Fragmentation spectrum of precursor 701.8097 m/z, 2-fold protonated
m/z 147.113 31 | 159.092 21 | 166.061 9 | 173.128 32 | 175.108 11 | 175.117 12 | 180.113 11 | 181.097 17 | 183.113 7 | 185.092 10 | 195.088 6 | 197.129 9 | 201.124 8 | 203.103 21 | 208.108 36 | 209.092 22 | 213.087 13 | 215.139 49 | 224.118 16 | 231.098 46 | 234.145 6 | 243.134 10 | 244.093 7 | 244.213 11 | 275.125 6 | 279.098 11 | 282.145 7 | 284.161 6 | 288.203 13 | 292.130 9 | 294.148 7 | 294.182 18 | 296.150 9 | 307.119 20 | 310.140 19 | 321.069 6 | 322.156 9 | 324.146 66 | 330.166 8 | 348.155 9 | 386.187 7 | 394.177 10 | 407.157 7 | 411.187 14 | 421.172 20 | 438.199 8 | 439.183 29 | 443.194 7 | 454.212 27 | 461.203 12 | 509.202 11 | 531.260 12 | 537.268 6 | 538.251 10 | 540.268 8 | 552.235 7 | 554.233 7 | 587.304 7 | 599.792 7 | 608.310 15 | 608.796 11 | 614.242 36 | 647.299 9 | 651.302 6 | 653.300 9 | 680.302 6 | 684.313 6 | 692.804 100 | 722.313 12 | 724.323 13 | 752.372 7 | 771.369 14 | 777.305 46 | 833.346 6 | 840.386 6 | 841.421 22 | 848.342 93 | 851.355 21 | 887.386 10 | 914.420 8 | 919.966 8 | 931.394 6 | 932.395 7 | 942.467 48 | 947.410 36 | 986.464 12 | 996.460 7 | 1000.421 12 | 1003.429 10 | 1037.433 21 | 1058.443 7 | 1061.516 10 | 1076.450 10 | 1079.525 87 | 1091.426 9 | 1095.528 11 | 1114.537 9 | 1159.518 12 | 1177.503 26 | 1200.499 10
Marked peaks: y1 (147.113) | b2-H2O (208.108) | b2-NH3 (209.092) | y2 (294.182) | b3-NH3 (310.140) | internal TEV (330.166) | b4-H2O (438.199) | b4-NH3 (439.183) | y3 (454.212) | b5-H2O (537.268) | b5-NH3 (538.251) | y4 (614.242) | precursor-H2O++ (692.804) | b7-H2O (771.369) | y5 (777.305) | y6 (848.342) | b8-H2O (931.394) | b8-H2O isotope (932.395) | y7 (947.410) | y8-H2O (1058.443) | y8 (1076.450) | b9-H2O (1091.426) | y9 (1177.503)
Putative IDs: {"QPTEVAYC[Carbamidomethyl]C[Carbamidomethyl]FK": "confident, 99%"}
Formula: C61H91N15O19S2; Monoisotopic mass: 1401.6057 Da; Error: -0.6 ppm; Intensity explained: 36%; Backbone bonds with an ion: 9 of 10; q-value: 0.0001; Protein match: Polyadenylate-binding protein, putative (EHI_033250, C4M6Y2); Position in protein: 336-346; Protein's organism: Entamoeba histolytica; Neutral mass: 1401.605 Da

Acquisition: The sample derives from Entamoeba histolytica HM-1:IMSS. Conditions of this sample: strain: HM-1:IMSS; material: trophozoites; genotype: empty vector (pEhEx-HA mock); treatment: DSP crosslinking; medium: BIS medium; extract: anti-HA co-immunoprecipitation eluate. Proteolysis was carried out with trypsin. These spectra were measured on Orbitrap Fusion Lumos.